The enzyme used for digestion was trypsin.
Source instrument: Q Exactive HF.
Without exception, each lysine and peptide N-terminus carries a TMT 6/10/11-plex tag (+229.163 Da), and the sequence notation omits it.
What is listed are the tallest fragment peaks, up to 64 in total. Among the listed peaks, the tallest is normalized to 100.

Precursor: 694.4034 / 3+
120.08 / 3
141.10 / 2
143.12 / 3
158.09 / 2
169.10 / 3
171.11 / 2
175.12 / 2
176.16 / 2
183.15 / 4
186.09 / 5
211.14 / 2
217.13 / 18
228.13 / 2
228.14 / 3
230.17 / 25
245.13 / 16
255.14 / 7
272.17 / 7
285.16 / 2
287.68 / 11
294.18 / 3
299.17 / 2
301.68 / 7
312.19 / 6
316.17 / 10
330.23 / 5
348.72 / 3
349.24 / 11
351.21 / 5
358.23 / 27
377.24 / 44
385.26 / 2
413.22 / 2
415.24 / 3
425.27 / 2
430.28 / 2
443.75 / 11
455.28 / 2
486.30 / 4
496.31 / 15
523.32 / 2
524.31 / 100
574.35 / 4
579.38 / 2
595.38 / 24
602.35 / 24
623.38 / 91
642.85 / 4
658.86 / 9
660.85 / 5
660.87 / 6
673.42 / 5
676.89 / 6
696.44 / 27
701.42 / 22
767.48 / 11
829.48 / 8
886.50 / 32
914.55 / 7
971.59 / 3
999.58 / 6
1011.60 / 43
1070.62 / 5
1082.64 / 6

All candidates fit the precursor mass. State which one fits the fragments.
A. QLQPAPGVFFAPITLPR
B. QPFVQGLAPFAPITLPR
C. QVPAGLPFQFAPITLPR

It is B, QPFVQGLAPFAPITLPR. Matched b and y ion counts: 9 for A, 18 for B and 9 for C.

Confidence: 99%
Labelled peaks:
| m/z | ion |
|---|---|
| 120.08 | F immonium |
| 158.09 | y1-NH3 |
| 175.12 | y1 |
| 230.17 | whole tag |
| 255.14 | y2-NH3 |
| 272.17 | y2 |
| 285.16 | int(VQG) |
| 294.18 | int(PIT-H2O) |
| 299.17 | int(QGL) |
| 312.19 | int(PIT) |
| 316.17 | int(APF) |
| 330.23 | a1 |
| 348.72 | y6²⁺ |
| 358.23 | b1 |
| 385.26 | y3 |
| 413.22 | int(PFAP) |
| 425.27 | int(PITL) |
| 455.28 | b2 |
| 486.30 | y4 |
| 574.35 | a3 |
| 602.35 | b3 |
| 673.42 | a4 |
| 696.44 | y6 |
| 701.42 | b4 |
| 767.48 | y7 |
| 829.48 | b5 |
| 886.50 | b6 |
| 914.55 | y8 |
| 971.59 | a7 |
| 999.58 | b7 |
| 1011.60 | y9 |
| 1070.62 | b8 |
| 1082.64 | y10 |